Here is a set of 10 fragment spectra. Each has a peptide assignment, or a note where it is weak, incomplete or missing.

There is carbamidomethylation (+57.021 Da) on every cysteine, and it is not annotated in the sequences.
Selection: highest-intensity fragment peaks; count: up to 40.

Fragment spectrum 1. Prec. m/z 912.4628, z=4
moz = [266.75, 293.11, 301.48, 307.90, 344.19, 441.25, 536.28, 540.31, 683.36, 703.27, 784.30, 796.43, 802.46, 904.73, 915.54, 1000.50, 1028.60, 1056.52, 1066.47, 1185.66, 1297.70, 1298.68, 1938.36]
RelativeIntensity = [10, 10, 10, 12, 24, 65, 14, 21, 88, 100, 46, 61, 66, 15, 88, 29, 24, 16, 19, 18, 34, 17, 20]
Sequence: KPPTFGDASVIALELLNSGYEFDEGSIIFNQFK (prob. 60%); or something else (prob. 40%)
Peaks accounted for:
683.36  y5
796.43  y6
1297.70  b13
1000.50  b10
536.28  y4

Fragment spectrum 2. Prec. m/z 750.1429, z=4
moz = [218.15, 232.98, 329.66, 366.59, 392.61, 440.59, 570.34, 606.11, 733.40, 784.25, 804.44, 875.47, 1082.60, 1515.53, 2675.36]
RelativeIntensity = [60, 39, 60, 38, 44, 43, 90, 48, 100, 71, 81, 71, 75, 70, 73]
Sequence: RSLGVGYAAVDNPIFYKPNTAM[Oxidation]LLGDAK (prob. 60%); or something else (prob. 40%)
Peaks accounted for:
733.40  b7
570.34  b6
804.44  b8
875.47  b9
218.15  y2

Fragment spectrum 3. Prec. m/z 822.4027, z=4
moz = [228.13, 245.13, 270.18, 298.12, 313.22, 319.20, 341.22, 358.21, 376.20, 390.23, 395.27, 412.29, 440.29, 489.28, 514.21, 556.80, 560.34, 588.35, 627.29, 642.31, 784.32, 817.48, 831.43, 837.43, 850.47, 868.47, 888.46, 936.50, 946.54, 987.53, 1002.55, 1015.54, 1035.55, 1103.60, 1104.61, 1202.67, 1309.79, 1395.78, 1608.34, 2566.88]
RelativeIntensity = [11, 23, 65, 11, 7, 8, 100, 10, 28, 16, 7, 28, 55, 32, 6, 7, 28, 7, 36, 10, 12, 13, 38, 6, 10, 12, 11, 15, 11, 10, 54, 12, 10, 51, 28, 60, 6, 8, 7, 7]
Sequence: LNDHFPLVVWQTGSGTQTNM[Oxidation]NVNEVISNR (prob. 90%)
Calculated monoisotopic mass: 3285.5837 Da
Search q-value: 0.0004
Taxon: Mus musculus
Order not shown by the fragments: L1-N2, D3-F5, P6-L7, W10-V22, N23-E24, S27-R29
Peaks accounted for:
831.43  y7
627.29  b5
489.28  y4
376.20  y3
936.50  b8
228.13  b2
1035.55  b9
358.21  internal-FPL
588.35  y5
837.43  b7

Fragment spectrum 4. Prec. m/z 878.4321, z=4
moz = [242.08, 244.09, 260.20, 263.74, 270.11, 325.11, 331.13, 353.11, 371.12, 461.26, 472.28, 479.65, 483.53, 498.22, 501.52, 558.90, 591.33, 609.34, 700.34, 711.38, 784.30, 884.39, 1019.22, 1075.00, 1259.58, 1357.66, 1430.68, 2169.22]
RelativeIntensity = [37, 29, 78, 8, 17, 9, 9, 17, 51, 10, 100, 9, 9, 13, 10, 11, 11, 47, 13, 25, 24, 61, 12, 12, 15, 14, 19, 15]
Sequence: LLQDSGAPDGTLNIIHGQHDAVNFICDHPDIK (prob. 60%); or something else (prob. 40%)
Peaks accounted for:
472.28  y4
260.20  y2
884.39  y7
609.34  y5
244.09  internal-QD
270.11  internal-PDG
1357.66  y11
591.33  y5-H2O
331.13  internal-QDS

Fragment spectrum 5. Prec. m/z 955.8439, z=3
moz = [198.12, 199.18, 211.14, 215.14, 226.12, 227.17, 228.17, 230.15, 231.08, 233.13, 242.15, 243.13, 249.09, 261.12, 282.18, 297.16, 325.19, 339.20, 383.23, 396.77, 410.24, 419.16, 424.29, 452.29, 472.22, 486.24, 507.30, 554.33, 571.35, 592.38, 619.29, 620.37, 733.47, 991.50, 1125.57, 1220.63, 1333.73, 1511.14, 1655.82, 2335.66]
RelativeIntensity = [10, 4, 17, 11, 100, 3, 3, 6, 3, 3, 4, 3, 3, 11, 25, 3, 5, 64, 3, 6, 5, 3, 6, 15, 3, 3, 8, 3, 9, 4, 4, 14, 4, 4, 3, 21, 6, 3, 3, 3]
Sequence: TKPNLM[Oxidation]FSTLAIMSTM[Oxidation]TLPLAPQLIT (prob. 30%); or TKPNLM[Oxidation]FSTLAIM[Oxidation]STMTLPLAPQLIT (prob. 25%); or something else (prob. 45%)
Peaks accounted for for the first candidate:
1220.63  b11
215.14  y2-H2O
571.35  y5
1333.73  b12
230.15  b2
554.33  b5

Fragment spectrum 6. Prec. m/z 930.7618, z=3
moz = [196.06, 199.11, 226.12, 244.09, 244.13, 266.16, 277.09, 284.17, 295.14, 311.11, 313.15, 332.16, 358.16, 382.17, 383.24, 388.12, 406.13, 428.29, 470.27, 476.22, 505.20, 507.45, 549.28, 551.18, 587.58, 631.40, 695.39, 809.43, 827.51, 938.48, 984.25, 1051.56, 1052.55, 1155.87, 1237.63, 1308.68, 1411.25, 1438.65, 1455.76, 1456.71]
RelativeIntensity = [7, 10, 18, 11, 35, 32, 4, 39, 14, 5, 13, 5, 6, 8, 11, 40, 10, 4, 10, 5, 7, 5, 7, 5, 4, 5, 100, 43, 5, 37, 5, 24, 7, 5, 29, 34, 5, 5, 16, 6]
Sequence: SGVSSSYVEEM[Oxidation]YFAWLENPQSVHK (prob. 90%)
Calculated monoisotopic mass: 2789.2643 Da
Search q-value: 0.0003
Taxon: Mus musculus
Order not shown by the fragments: S1-V3, S4-Y12, P19-Q20, H23-K24
Peaks accounted for:
695.39  y6
809.43  y7
388.12  internal-EEM[Oxidation]-H2O
284.17  y2
938.48  y8
244.13  b3
1308.68  y11
266.16  y2-H2O
1237.63  y10
1051.56  y9
226.12  b3-H2O
1455.76  y12
313.15  b4-H2O
244.09  internal-EN
383.24  y3
406.13  internal-EEM[Oxidation]
470.27  y4
549.28  internal-PQSVH
358.16  internal-VEE
311.11  internal-M[Oxidation]Y
277.09  internal-EM[Oxidation]

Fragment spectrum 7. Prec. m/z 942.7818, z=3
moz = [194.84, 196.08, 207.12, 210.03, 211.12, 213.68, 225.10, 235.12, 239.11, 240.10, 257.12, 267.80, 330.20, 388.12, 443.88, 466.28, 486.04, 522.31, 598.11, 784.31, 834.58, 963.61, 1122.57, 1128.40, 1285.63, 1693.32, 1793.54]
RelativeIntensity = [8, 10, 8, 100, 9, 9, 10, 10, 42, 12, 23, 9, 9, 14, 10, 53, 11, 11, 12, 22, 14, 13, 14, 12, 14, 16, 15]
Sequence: QQPPHSSSQQHSETQGPEFSRPPPR (prob. 60%); or something else (prob. 40%)
Peaks accounted for:
466.28  y4
239.11  b2-H2O
257.12  b2
1285.63  y23++
1122.57  y10-NH3
240.10  b2-NH3

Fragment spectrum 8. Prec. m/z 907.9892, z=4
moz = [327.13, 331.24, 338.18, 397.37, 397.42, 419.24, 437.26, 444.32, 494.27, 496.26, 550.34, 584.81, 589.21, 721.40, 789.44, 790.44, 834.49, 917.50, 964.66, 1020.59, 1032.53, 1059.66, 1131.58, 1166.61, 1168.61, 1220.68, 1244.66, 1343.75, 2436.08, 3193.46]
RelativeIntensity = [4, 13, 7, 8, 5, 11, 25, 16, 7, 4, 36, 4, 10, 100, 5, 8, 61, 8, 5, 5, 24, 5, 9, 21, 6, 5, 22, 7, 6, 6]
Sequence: HVTVIGGGLM[Oxidation]GAGIAQVAAATGHTVVLVDQTEDILAK (prob. 90%)
Calculated monoisotopic mass: 3627.9294 Da
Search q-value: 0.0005
Taxon: Mus musculus
Order not shown by the fragments: H1-T3, M10-G13, I14-V25, V26-L27, T31-D33, L35-K37
Peaks accounted for:
721.40  b8
834.49  b9
550.34  b5
437.26  b4
1032.53  y9
1166.61  b13
444.32  y4
331.24  y3
419.24  b4-H2O
1131.58  y10
917.50  y8
1343.75  y12
338.18  b3
789.44  y7

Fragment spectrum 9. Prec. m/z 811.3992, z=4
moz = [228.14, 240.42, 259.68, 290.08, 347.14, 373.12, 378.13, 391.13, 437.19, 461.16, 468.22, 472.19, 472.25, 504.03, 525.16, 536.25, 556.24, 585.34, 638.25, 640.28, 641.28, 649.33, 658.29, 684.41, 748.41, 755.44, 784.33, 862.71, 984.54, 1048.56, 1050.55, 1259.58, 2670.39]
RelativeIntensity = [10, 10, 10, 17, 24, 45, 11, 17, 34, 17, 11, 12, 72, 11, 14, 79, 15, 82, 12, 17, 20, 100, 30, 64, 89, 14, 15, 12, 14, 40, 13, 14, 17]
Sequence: SVCETVLM[Oxidation]DFDALVQAQTGLGTAAVIVM[Oxidation]DR (prob. 60%); or something else (prob. 40%)
Peaks accounted for:
649.33  y5
748.41  y6
585.34  y5-CH4SO
536.25  y4
472.25  y4-CH4SO
684.41  y6-CH4SO
373.12  internal-CET-H2O
1048.56  y10
437.19  y3
658.29  b6-H2O
347.14  b3
391.13  internal-CET
290.08  internal-CE
378.13  internal-DFD
228.14  internal-VQ

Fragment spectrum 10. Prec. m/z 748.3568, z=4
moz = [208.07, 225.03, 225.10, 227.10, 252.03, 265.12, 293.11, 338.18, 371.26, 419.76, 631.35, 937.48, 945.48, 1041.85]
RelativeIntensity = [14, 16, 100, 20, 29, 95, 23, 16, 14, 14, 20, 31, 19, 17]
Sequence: SHLNHEKEM[Oxidation]FAQDHPEVNSLEEVVR (prob. 60%); or something else (prob. 40%)
Peaks accounted for:
225.10  b2
631.35  y5
338.18  b3

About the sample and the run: Taxon: Mus musculus. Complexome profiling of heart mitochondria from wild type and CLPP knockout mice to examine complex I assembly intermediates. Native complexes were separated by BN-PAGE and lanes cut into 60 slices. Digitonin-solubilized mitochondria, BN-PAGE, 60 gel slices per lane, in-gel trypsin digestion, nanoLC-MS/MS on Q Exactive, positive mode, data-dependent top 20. Cleaved with trypsin. MS instrument: Q Exactive. The software merged each recognised isotope cluster into one peak at charge 1.